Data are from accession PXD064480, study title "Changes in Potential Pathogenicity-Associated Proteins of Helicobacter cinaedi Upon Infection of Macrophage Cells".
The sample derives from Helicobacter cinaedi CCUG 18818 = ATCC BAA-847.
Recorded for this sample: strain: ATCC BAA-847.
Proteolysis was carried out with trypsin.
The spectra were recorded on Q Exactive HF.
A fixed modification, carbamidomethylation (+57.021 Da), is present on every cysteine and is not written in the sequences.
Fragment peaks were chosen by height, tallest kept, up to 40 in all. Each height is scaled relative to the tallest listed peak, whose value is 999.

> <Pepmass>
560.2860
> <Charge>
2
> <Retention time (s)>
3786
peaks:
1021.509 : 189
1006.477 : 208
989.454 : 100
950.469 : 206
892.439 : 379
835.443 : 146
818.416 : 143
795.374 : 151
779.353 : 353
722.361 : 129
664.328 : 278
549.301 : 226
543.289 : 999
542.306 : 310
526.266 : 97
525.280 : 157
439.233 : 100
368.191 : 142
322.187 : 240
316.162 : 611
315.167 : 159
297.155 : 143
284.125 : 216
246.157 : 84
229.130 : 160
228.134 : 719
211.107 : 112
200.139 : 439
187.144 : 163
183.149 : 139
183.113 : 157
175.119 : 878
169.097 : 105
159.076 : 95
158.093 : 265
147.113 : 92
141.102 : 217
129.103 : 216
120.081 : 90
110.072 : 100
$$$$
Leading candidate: INLDDSLSSR
Certainty: secure
Mods: none; Cleavages seen: 6 of 9; Taxon: Helicobacter cinaedi; Measured neutral mass: 1118.557 Da; Order not shown by the fragments: S6-S9
Annotated peaks:
* 158.093 = y1-NH3+
* 175.119 = y1+
* 200.139 = a2+
* 211.107 = b2-NH3+
* 228.134 = b2+
* 549.301 = y5+
* 664.328 = y6+
* 779.353 = y7+
* 892.439 = y8+
* 989.454 = y9-NH3+
* 1006.477 = y9+